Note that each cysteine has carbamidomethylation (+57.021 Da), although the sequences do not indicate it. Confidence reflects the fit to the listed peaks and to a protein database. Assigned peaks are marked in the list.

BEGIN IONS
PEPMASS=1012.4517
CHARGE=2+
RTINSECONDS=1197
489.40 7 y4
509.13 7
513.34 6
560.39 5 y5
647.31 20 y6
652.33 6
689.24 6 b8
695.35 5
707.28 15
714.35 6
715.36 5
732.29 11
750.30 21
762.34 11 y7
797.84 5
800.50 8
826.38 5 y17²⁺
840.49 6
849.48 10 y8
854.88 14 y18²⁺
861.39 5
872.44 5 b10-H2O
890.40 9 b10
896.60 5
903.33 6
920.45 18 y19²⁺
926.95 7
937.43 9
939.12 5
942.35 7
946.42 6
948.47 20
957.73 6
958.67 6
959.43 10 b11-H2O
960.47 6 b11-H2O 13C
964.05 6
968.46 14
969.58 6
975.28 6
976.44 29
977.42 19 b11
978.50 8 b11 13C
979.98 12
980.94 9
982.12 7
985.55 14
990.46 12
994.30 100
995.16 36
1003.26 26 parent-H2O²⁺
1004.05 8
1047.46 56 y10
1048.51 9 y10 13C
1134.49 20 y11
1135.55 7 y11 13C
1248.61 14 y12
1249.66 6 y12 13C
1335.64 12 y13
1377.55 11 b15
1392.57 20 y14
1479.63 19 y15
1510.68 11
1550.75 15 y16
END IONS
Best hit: SPMGTASGSNSPTSDSASVQR [0.99]
Modifications: none
Error: -1.2 ppm
Share of listed intensity explained: 45%
Backbone bonds with an ion: 15 of 20
Observed mass: 2022.889 Da
Cleavage: one end was not made by the enzyme
Residues whose order the peaks leave open: S1-P2, P12-T13, S18-R21

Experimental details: The sample: run type: standard; material: synthetic tryptic peptide pool. The spectra come from Orbitrap Fusion ETD, and fragmentation was by CID. Low-resolution MS/MS; allow 0.5 m/z on fragment masses. Sample: chemically synthesised peptides.